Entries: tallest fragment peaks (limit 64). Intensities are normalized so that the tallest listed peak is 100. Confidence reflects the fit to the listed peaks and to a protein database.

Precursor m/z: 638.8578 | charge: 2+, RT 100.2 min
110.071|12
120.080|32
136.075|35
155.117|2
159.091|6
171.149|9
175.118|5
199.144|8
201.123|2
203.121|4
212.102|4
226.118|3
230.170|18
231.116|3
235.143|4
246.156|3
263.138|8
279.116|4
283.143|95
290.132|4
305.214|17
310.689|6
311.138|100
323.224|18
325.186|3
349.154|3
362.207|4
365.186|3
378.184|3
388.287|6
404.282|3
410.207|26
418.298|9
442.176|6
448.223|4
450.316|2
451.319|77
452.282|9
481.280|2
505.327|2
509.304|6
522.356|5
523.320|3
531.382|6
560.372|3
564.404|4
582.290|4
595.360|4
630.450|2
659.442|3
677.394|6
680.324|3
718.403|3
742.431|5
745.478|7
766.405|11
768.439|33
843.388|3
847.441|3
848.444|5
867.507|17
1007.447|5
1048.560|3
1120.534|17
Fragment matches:
ion	m/z
y1 +K(+304.21)	451.319
y3 +MW	768.439
y4 +V	867.507
b2 +FY	311.138
b3 +V	410.207
a2	283.143
internal VV-CO	171.149
internal VV	199.144
internal VM-CO	203.121
internal VM	231.116
internal YV-CO	235.143
internal YV	263.138
internal YVV	362.207
F immonium	120.080
Y immonium	136.075
W immonium	159.091
tag ion	305.214
Assignment: FYVVMWK(+304.21) - 75%

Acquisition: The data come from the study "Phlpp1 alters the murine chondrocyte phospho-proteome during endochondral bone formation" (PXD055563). The sample was sourced from Mus musculus. Recorded for this sample: material: chondrocytes; extract: total protein (unenriched); fraction: 10. Protease: trypsin. The spectra were recorded on Orbitrap Fusion Lumos.